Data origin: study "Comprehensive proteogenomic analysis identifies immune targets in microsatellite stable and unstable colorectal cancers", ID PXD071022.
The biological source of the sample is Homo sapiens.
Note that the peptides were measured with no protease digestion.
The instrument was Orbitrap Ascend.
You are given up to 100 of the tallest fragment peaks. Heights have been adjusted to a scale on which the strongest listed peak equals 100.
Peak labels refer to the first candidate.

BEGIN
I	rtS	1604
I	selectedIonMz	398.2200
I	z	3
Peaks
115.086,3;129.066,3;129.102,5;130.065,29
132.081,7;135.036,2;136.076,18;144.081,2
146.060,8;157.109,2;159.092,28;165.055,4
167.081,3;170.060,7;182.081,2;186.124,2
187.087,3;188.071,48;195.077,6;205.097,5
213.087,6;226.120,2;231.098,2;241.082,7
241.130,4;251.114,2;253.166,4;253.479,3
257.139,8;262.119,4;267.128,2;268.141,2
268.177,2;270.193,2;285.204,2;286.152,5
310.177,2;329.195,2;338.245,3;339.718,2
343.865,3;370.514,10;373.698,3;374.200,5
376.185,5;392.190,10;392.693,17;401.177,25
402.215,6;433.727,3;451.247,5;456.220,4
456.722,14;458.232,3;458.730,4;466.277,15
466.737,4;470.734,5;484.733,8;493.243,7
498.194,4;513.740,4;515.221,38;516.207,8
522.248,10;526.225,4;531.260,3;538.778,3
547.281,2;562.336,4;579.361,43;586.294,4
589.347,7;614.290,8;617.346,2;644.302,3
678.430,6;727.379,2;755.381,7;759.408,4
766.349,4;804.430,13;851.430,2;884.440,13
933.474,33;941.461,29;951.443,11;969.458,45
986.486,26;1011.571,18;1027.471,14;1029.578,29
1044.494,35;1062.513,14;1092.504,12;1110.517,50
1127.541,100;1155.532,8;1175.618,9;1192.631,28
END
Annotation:
  182.081 y1
  310.177 y2
  466.277 y3
  579.361 y4
  678.430 y5
  339.718 y5++
  286.152 b2
  401.177 b3
  515.221 b4
  614.290 b5
  727.379 b6
  1011.571 b8
  562.336 y4-NH3
  268.141 b2-H2O
  498.194 b4-NH3
  433.727 b7-NH3++
  586.294 a5
  136.076 immonium Y
Proposed sequence: REDNVIRKY [0.99]
Mods: none
Chemical formula: C51H85N17O16
Theoretical neutral mass: 1191.6360 Da
Error: +1.8 ppm
Intensity explained: 19%
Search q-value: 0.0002
Organism: Homo sapiens
Neutral mass: 1191.638 Da
Stretches of unproven order: R1-E2